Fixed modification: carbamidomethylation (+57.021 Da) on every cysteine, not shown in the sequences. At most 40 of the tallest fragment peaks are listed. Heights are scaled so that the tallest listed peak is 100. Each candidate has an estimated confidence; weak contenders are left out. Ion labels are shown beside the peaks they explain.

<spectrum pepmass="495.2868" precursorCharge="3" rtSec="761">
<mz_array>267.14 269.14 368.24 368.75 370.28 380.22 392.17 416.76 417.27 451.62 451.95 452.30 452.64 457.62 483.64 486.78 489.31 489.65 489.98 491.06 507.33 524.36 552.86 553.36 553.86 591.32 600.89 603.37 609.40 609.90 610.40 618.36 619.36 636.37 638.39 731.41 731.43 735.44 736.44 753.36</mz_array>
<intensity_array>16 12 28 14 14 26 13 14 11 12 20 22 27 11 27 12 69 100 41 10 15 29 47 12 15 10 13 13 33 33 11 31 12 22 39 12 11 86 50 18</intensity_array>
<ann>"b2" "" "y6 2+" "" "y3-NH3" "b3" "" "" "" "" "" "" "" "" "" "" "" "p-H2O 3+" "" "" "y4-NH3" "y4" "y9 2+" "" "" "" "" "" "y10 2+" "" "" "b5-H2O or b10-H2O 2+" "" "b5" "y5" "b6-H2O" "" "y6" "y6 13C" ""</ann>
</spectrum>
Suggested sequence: EHLKQLPNHRVL (prob. 99%)
Chemical formula: C66H110N22O17; Calculated monoisotopic mass: 1482.8419 Da; Source protein: Putative protein-lysine deacylase ABHD14B (ABHD14B, Q96IU4); Organism: Homo sapiens; Observed mass: 1482.839 Da

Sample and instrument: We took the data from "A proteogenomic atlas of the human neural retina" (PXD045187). The biological material was derived from Homo sapiens. Sample conditions: material: neural retina; clinical group: healthy (no visual impairment). The proteins had been digested by chymotrypsin. Spectra were acquired on timsTOF Pro 2. MS2 resolution: low (0.5 m/z tolerance).